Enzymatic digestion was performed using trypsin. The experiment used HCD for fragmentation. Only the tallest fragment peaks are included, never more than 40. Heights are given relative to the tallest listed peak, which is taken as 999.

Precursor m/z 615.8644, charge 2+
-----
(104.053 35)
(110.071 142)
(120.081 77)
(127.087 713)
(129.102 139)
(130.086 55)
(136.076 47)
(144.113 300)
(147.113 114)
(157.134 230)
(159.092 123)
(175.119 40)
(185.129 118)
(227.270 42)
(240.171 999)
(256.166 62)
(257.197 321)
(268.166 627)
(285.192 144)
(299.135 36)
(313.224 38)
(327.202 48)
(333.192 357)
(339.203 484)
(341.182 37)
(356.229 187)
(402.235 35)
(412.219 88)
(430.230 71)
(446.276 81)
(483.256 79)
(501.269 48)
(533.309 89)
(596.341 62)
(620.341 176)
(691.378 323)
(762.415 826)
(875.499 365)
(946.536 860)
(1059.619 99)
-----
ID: K[Carbamyl]LAIAASSLWK, 85%
PTMs: carbamylation on K1; Formula: C57H95N15O15; Theoretical neutral mass: 1229.7132 Da; Precursor error: +0.8 ppm; Bond coverage: 10 of 10; Order not shown by the fragments: none
Explained peaks:
m/z 147.113: y1
m/z 333.192: y2
m/z 446.276: y3
m/z 533.309: y4
m/z 620.341: y5
m/z 691.378: y6
m/z 762.415: y7
m/z 875.499: y8
m/z 946.536: y9
m/z 1059.619: y10
m/z 285.192: b2
m/z 356.229: b3
m/z 129.102: y1-H2O
m/z 130.086: y1-NH3
m/z 268.166: b2-NH3
m/z 339.203: b3-NH3
m/z 144.113: a1
m/z 257.197: a2
m/z 157.134: internal LA-CO
m/z 185.129: internal LA
m/z 256.166: internal AIA
m/z 327.202: internal AIAA
m/z 159.092: imm. W